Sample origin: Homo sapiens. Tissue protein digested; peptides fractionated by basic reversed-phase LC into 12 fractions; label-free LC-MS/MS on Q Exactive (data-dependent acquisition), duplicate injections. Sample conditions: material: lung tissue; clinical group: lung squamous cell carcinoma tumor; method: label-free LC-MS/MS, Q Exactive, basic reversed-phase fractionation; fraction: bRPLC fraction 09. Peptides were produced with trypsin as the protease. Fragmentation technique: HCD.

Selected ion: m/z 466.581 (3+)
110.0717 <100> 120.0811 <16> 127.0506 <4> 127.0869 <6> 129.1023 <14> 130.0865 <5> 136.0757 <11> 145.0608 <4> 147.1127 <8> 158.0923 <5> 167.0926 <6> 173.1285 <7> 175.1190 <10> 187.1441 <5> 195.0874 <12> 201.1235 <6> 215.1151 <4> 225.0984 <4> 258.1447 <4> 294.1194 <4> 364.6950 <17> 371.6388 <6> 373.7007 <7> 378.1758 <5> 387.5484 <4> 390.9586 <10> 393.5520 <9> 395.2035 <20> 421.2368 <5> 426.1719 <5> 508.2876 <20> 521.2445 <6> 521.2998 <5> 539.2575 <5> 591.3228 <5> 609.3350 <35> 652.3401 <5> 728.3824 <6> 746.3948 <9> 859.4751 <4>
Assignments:
| m/z | ion |
|---|---|
| 175.1190 | y1 |
| 395.2035 | y3 |
| 508.2876 | y4 |
| 609.3350 | y5 |
| 746.3948 | y6 |
| 373.7007 | y6++ |
| 859.4751 | y7 |
| 145.0608 | b1 |
| 426.1719 | b4 |
| 539.2575 | b5 |
| 652.3401 | b6 |
| 158.0923 | y1-NH3 |
| 215.1151 | y2-NH3 |
| 378.1758 | y3-NH3 |
| 591.3228 | y5-H2O |
| 728.3824 | y6-H2O |
| 364.6950 | y6-H2O++ |
| 421.2368 | y7-H2O++ |
| 521.2998 | y9-H2O++ |
| 521.2445 | b5-H2O |
| 167.0926 | internal-GH-CO |
| 173.1285 | internal-SL-CO |
| 195.0874 | internal-GH |
| 201.1235 | internal-SL |
| 225.0984 | internal-HS |
| 110.0717 | imm. H |
| 136.0757 | imm. Y |
Peptide: (+43.01)-TGHSLLHTLYGR
Probability correct: 99%
Other possibilities: none close
Mods: carbamylation on the N-terminus | Chemical formula: C61H96N20O18 | Organism: Homo sapiens | Order taken from the database: G2-S4, Y10-G11